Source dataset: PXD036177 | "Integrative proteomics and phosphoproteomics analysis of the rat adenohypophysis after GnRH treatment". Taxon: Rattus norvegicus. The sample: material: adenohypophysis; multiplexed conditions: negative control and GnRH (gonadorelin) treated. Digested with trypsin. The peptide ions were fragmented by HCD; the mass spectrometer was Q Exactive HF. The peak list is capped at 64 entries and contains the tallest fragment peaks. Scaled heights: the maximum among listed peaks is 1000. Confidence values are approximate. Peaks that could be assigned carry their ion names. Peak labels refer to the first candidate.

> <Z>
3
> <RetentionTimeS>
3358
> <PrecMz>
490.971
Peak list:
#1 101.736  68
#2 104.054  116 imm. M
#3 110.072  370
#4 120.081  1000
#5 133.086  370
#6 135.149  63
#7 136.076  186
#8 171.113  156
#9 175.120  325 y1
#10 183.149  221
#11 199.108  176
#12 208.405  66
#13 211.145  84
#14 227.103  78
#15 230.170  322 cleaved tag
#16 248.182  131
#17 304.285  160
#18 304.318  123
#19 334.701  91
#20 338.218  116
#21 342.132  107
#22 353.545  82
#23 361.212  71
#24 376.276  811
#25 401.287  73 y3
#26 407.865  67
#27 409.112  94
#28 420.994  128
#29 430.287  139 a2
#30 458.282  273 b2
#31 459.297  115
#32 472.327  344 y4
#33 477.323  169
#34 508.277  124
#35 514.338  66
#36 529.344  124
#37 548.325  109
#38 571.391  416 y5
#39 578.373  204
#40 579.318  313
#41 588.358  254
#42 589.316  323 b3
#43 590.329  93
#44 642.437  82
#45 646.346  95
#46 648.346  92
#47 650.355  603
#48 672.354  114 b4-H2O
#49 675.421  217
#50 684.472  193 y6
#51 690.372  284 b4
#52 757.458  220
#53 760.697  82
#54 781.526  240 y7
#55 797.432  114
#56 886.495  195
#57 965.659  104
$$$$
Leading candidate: [TMT6plex]-DIMTPLVALLR
Match confidence: 99%
Also possible: none close
Molecular formula: C64[13C]4H120N15[15N]O17S; Monoisotopic mass: 1469.8843 Da; Bond coverage: 8 of 10; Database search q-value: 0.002; Measured neutral mass: 1469.891 Da
Apparently also in the isolation window: [TMT6plex]-MFAAFPTTK[TMT6plex] (3+), giving 376.28 (y1); 477.32 (y2); 508.28 (b2); 578.37 (y3); 579.32 (b3); 650.36 (b4); 675.42 (y4)